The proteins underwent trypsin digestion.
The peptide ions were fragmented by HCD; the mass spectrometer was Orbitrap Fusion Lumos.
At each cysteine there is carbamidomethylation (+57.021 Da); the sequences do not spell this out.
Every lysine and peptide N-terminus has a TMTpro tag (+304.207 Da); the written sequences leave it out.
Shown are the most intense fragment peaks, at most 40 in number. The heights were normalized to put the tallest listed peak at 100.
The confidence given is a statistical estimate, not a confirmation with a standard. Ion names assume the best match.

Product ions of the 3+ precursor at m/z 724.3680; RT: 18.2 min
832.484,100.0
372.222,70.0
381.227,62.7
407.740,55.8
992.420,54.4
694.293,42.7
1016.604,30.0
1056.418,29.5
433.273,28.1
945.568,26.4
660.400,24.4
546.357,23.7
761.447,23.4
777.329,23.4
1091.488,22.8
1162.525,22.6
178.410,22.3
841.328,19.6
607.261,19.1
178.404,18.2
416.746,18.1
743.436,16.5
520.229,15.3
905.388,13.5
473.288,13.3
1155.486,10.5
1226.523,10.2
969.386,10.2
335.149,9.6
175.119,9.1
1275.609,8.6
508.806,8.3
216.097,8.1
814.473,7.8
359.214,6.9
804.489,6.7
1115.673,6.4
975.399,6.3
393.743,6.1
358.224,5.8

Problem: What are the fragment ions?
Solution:
mz,ion
175.119,y1
335.149,y2
520.229,y4
607.261,y5
694.293,y6
841.328,y7
969.386,y8
1056.418,y9
1155.486,y10
1226.523,y11
433.273,b1
546.357,b2
660.400,b3
761.447,b4
832.484,b5
945.568,b6
1016.604,b7
1115.673,b8
777.329,y7-CH4SO
905.388,y8-CH4SO
992.420,y9-CH4SO
1091.488,y10-CH4SO
1162.525,y11-CH4SO
1275.609,y12-CH4SO
743.436,b4-H2O
814.473,b5-H2O
804.489,a5
216.097,internal NT

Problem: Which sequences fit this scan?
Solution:
* QLNTAIAVSQM(+15.99)SSGQCR: 0.99

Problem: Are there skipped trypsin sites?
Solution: None were missed.

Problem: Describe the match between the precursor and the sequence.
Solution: Expected m/z 724.3671; deviation +1.2 ppm.

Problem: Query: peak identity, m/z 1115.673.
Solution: The peak at m/z 1115.673 is b8: the first 8 residues (QLNTAIAV), charge 1+.

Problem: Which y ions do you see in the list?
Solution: y1, y2, y4, y5, y6, y7, y8, y9, y10 and y11.